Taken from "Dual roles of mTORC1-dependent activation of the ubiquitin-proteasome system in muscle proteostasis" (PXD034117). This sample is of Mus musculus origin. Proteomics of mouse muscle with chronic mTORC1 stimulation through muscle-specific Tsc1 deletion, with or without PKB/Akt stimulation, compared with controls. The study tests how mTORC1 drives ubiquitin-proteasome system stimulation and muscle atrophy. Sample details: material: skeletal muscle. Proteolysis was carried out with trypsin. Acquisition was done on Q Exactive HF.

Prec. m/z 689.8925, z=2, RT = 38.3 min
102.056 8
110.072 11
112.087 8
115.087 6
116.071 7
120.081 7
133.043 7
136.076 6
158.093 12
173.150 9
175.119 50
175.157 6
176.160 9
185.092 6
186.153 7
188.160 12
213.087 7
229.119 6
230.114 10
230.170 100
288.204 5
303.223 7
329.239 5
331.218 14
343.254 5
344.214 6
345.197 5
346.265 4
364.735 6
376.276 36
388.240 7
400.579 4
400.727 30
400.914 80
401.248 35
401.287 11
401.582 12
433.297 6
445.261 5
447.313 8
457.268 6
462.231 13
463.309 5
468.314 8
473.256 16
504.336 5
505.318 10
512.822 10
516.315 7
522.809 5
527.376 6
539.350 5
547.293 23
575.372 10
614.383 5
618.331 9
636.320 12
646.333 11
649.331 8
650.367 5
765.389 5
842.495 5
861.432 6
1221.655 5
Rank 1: [TMT6plex]-TTDAWGAAK[TMT6plex] [0.90]
Modifications: a TMT 6/10/11-plex tag on the N-terminus and a TMT 6/10/11-plex tag on K9
Elemental formula: C56[13C]8H101N13[15N]2O18
Theoretical neutral mass: 1377.7658 Da
Error: +3.4 ppm
Share of listed intensity explained: 27%
Bond coverage: 7 of 8
Protein match: Epsin-2 (Epn2, Q8CHU3)
Position in protein: 385-393
Protein's organism: Mus musculus
Neutral mass: 1377.770 Da
Residues the ladder does not order: T2-D3
Ions assigned: 230.17 [tag ion] | 303.22 [a1] | 331.22 [b1] | 376.28 [y1] | 447.31 [y2] | 547.29 [b3] | 575.37 [y4] | 618.33 [b4] | 861.43 [b6]